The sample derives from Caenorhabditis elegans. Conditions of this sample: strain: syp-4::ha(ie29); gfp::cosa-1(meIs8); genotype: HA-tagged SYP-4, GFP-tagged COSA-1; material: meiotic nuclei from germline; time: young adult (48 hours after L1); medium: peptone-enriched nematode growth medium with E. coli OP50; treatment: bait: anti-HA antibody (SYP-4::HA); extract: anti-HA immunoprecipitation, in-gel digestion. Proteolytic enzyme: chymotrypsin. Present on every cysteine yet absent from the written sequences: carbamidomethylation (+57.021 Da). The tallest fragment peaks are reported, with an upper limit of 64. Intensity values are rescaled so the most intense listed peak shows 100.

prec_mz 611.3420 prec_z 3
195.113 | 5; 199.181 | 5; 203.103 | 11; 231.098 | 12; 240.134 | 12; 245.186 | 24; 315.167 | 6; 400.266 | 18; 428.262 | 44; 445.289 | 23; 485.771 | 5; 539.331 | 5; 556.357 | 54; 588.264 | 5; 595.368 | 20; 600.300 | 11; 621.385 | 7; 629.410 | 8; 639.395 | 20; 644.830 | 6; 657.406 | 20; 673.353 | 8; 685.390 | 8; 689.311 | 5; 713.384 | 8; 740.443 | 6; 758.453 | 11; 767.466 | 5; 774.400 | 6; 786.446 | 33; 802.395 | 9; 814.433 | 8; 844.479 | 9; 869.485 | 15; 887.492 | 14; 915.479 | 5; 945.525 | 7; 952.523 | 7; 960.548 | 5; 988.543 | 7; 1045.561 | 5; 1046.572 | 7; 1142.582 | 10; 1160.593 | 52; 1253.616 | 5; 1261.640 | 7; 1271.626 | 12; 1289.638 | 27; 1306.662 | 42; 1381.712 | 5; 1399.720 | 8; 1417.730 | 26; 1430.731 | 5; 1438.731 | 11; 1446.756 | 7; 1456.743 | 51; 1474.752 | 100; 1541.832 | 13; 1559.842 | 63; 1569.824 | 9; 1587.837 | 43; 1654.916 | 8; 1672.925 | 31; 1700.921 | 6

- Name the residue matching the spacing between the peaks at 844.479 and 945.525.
  The residue matching the gap of 101.046 is threonine (T), residue mass 101.048.

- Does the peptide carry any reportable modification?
  No reportable modification.

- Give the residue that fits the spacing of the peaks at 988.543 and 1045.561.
  Subtraction gives 57.018, which matches the residue mass of glycine (G) (57.021).

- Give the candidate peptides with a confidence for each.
  RATVKTETTGDEKGIIL - very strong

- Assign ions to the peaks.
  y2 = 245.186, y8 = 844.479, y9 = 945.525, y10 = 1046.572, b4 = 428.262, b5 = 556.357, b6 = 657.406, b7 = 786.446, b8 = 887.492, b9 = 988.543, b10 = 1045.561, b11 = 1160.593, b12 = 1289.638, b13 = 1417.730, b14 = 1474.752, b15 = 1587.837, b16 = 1700.921, b5-NH3 = 539.331, b6-H2O = 639.395, b8-H2O = 869.485, b9-H2O++ = 485.771, b11-H2O = 1142.582, b12-H2O = 1271.626, b13-H2O = 1399.720, b14-H2O = 1456.743, b15-H2O = 1569.824, a4 = 400.266, a6 = 629.410, a7 = 758.453, a9 = 960.548, a12 = 1261.640, a14 = 1446.756, a15 = 1559.842, a16 = 1672.925, int. TT = 203.103, int. TE = 231.098, int. EKG = 315.167